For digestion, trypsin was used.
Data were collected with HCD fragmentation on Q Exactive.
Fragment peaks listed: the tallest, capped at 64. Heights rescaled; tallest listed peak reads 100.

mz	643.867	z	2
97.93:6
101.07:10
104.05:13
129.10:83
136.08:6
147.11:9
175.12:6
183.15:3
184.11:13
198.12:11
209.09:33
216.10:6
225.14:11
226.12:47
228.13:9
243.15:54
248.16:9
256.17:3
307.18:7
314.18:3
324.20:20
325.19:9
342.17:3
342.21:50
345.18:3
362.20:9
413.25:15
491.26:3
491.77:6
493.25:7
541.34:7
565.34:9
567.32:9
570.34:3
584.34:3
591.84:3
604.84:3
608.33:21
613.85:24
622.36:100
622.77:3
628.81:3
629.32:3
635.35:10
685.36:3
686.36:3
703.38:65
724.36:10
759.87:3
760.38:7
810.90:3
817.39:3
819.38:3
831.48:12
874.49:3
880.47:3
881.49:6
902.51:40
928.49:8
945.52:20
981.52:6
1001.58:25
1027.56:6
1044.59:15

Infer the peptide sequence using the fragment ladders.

The precursor appears at m/z 643.867 with charge 2+; its neutral mass is 1285.719 Da.

y ions in order from the C-terminus, measured from water plus a proton (19.018):
y1 147.11: +128.09 = K
y2 248.16: +101.05 = T
y3 362.20: +114.04 = N
y4 493.25: +131.05 = M
y6 703.38: +210.13 = perhaps L/I + P (order unknown)
y7 874.49: +171.11 = K(+43.01)
y8 945.52: +71.03 = A
y9 1044.59: +99.07 = V
Between the last y ion and the whole peptide (MH+): 242.14 = perhaps E + L/I, or K + N (order unknown)

Take a proton (1.007) as the start and read the b series from the N-terminus:
b2 243.15: +242.14 = perhaps E + L/I, or K + N (order unknown)
b3 342.21: +99.06 = V
b4 413.25: +71.04 = A
b5 584.34: +171.09 = K(+43.01)

So far the sequence reads <gap 242.14>VAK[+43.0058]<gap 210.13>MNTK, with masses in place of the unread parts.

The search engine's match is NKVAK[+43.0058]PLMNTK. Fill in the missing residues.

242.14 Da is NK, whose residues add up to 242.138.
210.13 Da is PL, whose residues add up to 210.137.
Calculated mass 1285.718 Da; observed 1285.719 Da.

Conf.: 0.90
Matched peaks:
| m/z | ion |
|---|---|
| 147.11 | y1 +K |
| 248.16 | y2 +T |
| 362.20 | y3 +N |
| 493.25 | y4 +M |
| 703.38 | y6 +PL |
| 874.49 | y7 +K[+43.0058] |
| 945.52 | y8 +A |
| 1044.59 | y9 +V |
| 243.15 | b2 +NK |
| 342.21 | b3 +V |
| 413.25 | b4 +A |
| 584.34 | b5 +K[+43.0058] |
| 129.10 | y1-18 |
| 345.18 | y3-17 |
| 685.36 | y6-18 |
| 686.36 | y6-17 |
| 928.49 | y8-17 |
| 1027.56 | y9-17 |
| 225.14 | b2-18 |
| 226.12 | b2-17 |
| 324.20 | b3-18 |
| 325.19 | b3-17 |
| 567.32 | b5-17 |
| 635.35 | prec-17^2 |
| 216.10 | internal NT |
| 104.05 | imm. M |